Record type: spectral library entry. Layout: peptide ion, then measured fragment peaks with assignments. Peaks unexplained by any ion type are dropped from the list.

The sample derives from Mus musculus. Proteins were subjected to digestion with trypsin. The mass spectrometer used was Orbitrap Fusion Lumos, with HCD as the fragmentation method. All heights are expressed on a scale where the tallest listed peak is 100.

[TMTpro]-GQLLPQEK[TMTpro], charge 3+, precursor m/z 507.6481
101.071	1	Q immonium
198.124	6	PQ-CO internal
226.119	21	PQ internal
258.108	1	QE internal
281.680	2	y2-H2O++
305.215	14	cleaved tag
345.709	14	y3-H2O++
346.205	1	y3-NH3++
354.714	3	y3++
355.161	6	PQE internal
362.236	11	b1
394.727	10	y4-NH3++
403.241	28	y4++
451.320	46	y1
462.301	8	a2
490.295	75	b2
562.352	6	y2-H2O
575.384	21	a3
580.363	41	y2
603.379	100	b3
688.469	10	a4
690.409	2	y3-H2O
691.395	13	y3-NH3
708.423	13	y3
716.463	31	b4
787.471	2	y4-H2O
805.475	40	y4
ID confidence: 99%

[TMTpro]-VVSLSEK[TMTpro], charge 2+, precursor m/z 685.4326
305.214	38	cleaved tag
376.288	36	a1
404.283	100	b1
451.320	46	y1
475.357	4	a2
503.352	43	b2
572.373	7	b3-H2O
580.363	16	y2
590.384	37	b3
667.396	45	y3
675.474	6	a4
676.433	9	parent-H2O++
703.468	28	b4
772.492	4	b5-H2O
780.480	18	y4
790.501	19	b5
849.498	4	y5-H2O
850.484	10	y5-NH3
867.512	47	y5
891.550	4	a6
901.531	9	b6-H2O
919.542	20	b6
948.572	5	y6-H2O
966.586	49	y6
ID confidence: 99%